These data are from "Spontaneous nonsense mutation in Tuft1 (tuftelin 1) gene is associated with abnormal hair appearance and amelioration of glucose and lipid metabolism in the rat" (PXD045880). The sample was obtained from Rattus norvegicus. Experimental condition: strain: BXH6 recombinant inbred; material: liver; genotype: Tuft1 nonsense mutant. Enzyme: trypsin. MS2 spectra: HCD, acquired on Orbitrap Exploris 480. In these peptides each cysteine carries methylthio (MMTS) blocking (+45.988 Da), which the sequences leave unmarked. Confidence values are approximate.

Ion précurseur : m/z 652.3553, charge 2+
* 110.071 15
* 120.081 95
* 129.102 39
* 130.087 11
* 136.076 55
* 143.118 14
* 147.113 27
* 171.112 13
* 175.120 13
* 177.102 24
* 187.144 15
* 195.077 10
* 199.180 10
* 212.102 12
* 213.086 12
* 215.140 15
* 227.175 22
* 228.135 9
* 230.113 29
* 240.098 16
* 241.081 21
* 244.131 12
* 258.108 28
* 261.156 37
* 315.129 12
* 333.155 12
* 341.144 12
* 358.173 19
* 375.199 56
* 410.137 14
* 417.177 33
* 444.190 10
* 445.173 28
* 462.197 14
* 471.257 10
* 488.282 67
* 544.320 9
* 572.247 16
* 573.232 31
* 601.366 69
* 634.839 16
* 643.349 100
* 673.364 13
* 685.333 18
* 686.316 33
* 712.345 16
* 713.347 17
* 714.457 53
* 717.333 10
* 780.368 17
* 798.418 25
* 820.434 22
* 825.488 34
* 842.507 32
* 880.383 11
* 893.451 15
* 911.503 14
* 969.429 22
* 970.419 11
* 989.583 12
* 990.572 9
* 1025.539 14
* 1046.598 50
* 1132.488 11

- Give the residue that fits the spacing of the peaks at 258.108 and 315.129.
  Spacing 57.021 -> glycine (G), residue mass 57.021.

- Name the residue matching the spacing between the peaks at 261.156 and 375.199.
  Here the gap is 114.043, a match for asparagine (N) with its residue mass of 114.043.

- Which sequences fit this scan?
  QEGFQLLLNNK
ID confidence: 99%

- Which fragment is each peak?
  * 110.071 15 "n/a"
* 120.081 95 "imm F"
* 129.102 39 "y1-H2O"
* 130.087 11 "y1-NH3"
* 136.076 55 "n/a"
* 143.118 14 "n/a"
* 147.113 27 "y1"
* 171.112 13 "n/a"
* 175.120 13 "n/a"
* 177.102 24 "n/a"
* 187.144 15 "n/a"
* 195.077 10 "n/a"
* 199.180 10 "internal-LL-CO"
* 212.102 12 "n/a"
* 213.086 12 "n/a"
* 215.140 15 "n/a"
* 227.175 22 "internal-LL"
* 228.135 9 "internal-LN"
* 230.113 29 "a2"
* 240.098 16 "b2-H2O"
* 241.081 21 "b2-NH3"
* 244.131 12 "y2-NH3"
* 258.108 28 "b2"
* 261.156 37 "y2"
* 315.129 12 "b3"
* 333.155 12 "internal-GFQ"
* 341.144 12 "n/a"
* 358.173 19 "y3-NH3"
* 375.199 56 "y3"
* 410.137 14 "n/a"
* 417.177 33 "n/a"
* 444.190 10 "b4-H2O"
* 445.173 28 "b4-NH3"
* 462.197 14 "b4"
* 471.257 10 "y4-NH3"
* 488.282 67 "y4"
* 544.320 9 "n/a"
* 572.247 16 "b5-H2O"
* 573.232 31 "b5-NH3"
* 601.366 69 "y5"
* 634.839 16 "n/a"
* 643.349 100 "precursor-H2O²⁺"
* 673.364 13 "n/a"
* 685.333 18 "b6-H2O"
* 686.316 33 "b6-NH3"
* 712.345 16 "n/a"
* 713.347 17 "n/a"
* 714.457 53 "y6"
* 717.333 10 "n/a"
* 780.368 17 "n/a"
* 798.418 25 "b7-H2O"
* 820.434 22 "n/a"
* 825.488 34 "y7-NH3"
* 842.507 32 "y7"
* 880.383 11 "n/a"
* 893.451 15 "n/a"
* 911.503 14 "b8-H2O"
* 969.429 22 "n/a"
* 970.419 11 "n/a"
* 989.583 12 "y8"
* 990.572 9 "n/a"
* 1025.539 14 "b9-H2O"
* 1046.598 50 "y9"
* 1132.488 11 "n/a"